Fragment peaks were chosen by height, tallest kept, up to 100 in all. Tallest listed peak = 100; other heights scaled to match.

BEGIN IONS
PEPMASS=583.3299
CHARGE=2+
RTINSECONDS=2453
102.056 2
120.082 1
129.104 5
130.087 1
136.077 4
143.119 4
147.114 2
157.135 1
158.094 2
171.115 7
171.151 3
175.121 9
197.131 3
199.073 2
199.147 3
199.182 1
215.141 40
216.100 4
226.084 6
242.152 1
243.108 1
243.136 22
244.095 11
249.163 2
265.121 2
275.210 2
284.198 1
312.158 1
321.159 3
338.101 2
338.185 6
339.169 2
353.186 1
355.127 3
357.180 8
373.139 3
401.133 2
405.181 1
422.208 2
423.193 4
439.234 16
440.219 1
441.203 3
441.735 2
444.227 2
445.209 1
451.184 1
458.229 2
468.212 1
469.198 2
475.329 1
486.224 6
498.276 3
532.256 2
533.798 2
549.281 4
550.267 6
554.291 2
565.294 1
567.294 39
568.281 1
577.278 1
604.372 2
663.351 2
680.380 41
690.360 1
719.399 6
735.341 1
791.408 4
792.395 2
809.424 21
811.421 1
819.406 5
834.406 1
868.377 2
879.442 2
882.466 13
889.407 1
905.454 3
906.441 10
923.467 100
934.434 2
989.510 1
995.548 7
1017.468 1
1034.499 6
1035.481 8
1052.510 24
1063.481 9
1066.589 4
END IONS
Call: VALYDESLKK
Estimated confidence: high, 90%
Molecular formula: C53H88N12O17
Monoisotopic mass: 1164.6390 Da
Share of listed intensity explained: 12%
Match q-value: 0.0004
Marked peaks:
102.056	imm E
129.104	y1-H2O
130.087	y1-NH3
136.077	imm Y
143.119	a2
147.114	y1
171.115	b2
275.210	y2
284.198	b3
441.735	y7 2+
475.329	y4
498.276	y8 2+
533.798	y9 2+
604.372	y5
719.399	y6
882.466	y7
995.548	y8
1066.589	y9

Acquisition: Proteins were subjected to digestion with trypsin. Spectra were acquired by HCD fragmentation; the instrument was Orbitrap Fusion Lumos.